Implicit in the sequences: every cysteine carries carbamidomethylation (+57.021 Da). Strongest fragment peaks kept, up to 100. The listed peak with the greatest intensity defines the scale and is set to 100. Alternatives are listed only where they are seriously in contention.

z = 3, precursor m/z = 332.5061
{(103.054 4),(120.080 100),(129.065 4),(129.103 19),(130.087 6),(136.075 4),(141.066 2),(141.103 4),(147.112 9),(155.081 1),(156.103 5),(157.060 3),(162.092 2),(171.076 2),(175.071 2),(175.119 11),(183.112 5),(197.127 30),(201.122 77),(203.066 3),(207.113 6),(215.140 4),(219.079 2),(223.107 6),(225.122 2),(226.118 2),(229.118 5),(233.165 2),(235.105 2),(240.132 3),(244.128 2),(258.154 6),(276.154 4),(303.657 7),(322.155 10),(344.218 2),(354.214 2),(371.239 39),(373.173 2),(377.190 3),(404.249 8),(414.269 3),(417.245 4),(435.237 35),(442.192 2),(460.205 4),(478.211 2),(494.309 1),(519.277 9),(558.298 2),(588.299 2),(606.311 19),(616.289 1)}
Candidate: ELFSDKEK (about even) / EIFSDKEK (about even)
Measured neutral mass: 994.496 Da
Explained peaks (top candidate): 120.080 Imm-F, 129.103 y1-H2O, 130.087 y1-NH3, 147.112 y1, 215.140 a2, 225.122 b2-H2O, 276.154 y2, 303.657 y5++, 373.173 int(DKE), 377.190 y6++, 404.249 y3, 460.205 int(SDKE), 519.277 y4, 588.299 y5-H2O, 606.311 y5

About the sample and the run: Source organism: Arabidopsis thaliana. Conditions of this sample: strain: Col-0; material: seedling nuclei; time: 15-day-old seedlings; medium: MS medium with 1% sucrose; extract: nuclear protein extract. Cleaved with trypsin. Instrument of acquisition: Q Exactive Plus.